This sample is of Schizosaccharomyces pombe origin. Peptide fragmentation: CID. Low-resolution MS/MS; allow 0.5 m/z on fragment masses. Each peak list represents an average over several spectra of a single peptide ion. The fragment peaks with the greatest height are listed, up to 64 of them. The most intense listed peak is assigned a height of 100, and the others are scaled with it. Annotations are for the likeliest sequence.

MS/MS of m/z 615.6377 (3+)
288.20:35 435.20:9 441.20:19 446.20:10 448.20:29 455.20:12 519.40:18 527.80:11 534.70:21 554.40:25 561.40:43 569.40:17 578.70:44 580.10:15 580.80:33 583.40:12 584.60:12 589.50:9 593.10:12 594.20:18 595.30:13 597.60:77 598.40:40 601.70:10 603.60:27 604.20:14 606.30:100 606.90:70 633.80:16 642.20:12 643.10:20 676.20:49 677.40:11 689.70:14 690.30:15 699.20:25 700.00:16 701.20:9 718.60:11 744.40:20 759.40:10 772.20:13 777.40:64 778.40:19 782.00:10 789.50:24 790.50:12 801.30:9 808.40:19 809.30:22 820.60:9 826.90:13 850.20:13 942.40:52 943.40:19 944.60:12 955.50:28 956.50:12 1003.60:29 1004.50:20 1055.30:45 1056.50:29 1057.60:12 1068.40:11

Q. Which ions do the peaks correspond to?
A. b3 288.20, b4 435.20, y4 448.20, y9++ 519.40, y5 561.40, b10++ 578.70, b11++ 643.10, y6 690.30, y7-H2O 759.40, y7 777.40, y7 isotope 778.40, b7 808.40, b15++ 850.20, b8 955.50, b8 isotope 956.50

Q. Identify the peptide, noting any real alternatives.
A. SSLM(+15.99)YPIFISEIDDAK
Estimated confidence: confident

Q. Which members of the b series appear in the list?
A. b3, b4, b7, b8, b10, b11 and b15.

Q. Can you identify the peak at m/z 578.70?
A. At m/z 578.70 the ion is b10++, which denotes the first 10 residues (SSLMYPIFIS), charge 2+.

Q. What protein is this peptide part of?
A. Delta-aminolevulinic acid dehydratase (hem2, P78974), residues 30 to 45.